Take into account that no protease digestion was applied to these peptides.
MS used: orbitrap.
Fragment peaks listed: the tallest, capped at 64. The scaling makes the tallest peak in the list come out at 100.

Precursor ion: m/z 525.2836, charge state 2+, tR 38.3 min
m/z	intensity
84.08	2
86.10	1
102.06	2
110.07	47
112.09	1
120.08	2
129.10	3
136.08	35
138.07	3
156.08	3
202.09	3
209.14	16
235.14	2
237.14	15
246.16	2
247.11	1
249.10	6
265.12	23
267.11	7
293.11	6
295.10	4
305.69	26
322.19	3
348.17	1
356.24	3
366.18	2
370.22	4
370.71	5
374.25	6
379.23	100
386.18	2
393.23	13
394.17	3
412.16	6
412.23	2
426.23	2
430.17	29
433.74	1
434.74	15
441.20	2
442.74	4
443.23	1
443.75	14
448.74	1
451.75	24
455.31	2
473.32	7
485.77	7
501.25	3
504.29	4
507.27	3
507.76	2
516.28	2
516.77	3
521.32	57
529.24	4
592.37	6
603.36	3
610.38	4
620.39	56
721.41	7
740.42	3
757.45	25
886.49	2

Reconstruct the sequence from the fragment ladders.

For precursor m/z 525.2836 and charge 2+: neutral mass 1048.553 Da.

y ladder, read from the C-terminal end, beginning with water plus a proton (19.018):
y2 322.19: +303.17 = a mass that would fit F + R
y3 393.23: +71.04 = A
y4 521.32: +128.09 = K
y5 620.39: +99.07 = V
y6 757.45: +137.06 = H
y7 886.49: +129.04 = E
From the final y ion to the whole peptide (MH+): 163.07 = Y

In the b series, reading runs from the N-terminus and begins at a proton (1.007):
b2 293.11: +292.10 = a mass that would fit E + Y
b3 430.17: +137.06 = H
b4 529.24: +99.07 = V

That gives YEHVKA[303.17]; these steps do not settle the rest.

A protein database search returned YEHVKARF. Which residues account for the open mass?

303.17 = RF (calculated 303.170)
Peptide mass: 1048.545 Da (calculated).

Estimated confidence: 99%
What each peak is: immonium K-NH3 (84.08), immonium E (102.06), immonium H (110.07), immonium R-NH3 (112.09), immonium F (120.08), immonium Y (136.08), HV-CO internal (209.14), HV internal (237.14), EH-H2O internal (249.10), EH internal (267.11), b2 (293.11), y2 (322.19), EHV-H2O internal (348.17), KAR internal (356.24), EHV internal (366.18), y6-NH3++ (370.71), y6++ (379.23), y3 (393.23), b3-H2O (412.16), b3 (430.17), b7-H2O++ (433.74), y7-H2O++ (434.74), b7++ (442.74), y7++ (443.75), VKAR internal (455.31), a4 (501.25), y4-NH3 (504.29), parent-H2O++ (516.28), parent-NH3++ (516.77), y4 (521.32), b4 (529.24), y5-NH3 (603.36), y5 (620.39), y6-NH3 (740.42), y6 (757.45), y7 (886.49)